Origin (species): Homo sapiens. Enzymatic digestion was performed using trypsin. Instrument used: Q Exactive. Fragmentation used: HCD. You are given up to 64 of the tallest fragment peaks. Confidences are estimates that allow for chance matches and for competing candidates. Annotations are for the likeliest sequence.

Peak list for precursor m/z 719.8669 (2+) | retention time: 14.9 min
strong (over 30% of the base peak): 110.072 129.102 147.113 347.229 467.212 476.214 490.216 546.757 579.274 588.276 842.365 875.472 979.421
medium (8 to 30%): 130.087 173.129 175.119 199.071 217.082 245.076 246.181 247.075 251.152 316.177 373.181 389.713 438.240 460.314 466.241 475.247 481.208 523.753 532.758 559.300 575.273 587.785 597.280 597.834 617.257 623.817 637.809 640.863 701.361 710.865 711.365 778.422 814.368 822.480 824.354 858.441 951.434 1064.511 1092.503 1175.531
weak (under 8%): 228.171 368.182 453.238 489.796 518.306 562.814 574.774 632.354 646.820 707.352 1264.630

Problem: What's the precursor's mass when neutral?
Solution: By the relation M = (m/z − 1.00728) × 2, M is 1437.719 Da.

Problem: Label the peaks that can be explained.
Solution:
y_1 147.113
y_2 246.181
y_3 347.229
y_4 460.314
y_8 822.480
y_9^2 489.796
y_11^2 597.834
b_2 245.076
b_5 617.257
b_8 842.365
b_9 979.421
b_9^2 490.216
b_10 1092.503
b_10^2 546.757
b_11^2 597.280
b_12^2 646.820
y_1-H2O 129.102
y_1-NH3 130.087
y_2-H2O 228.171
b_8-H2O 824.354
b_9-H2O^2 481.208
b_11-H2O 1175.531
b_11-H2O^2 588.276
b_12-H2O^2 637.809
a_2 217.082
a_8 814.368
a_9 951.434
a_10 1064.511
prec-H2O^2 710.865
internal HL 251.152
internal SQ[+0.9840]R 373.181
imm H 110.072
prec-H2O^2 isotope 711.365

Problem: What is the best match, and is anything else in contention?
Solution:
1. EDSQ[+0.9840]RPGAHLTVK 98%

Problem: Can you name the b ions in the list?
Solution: b2, b5, b8, b9, b10, b11 and b12.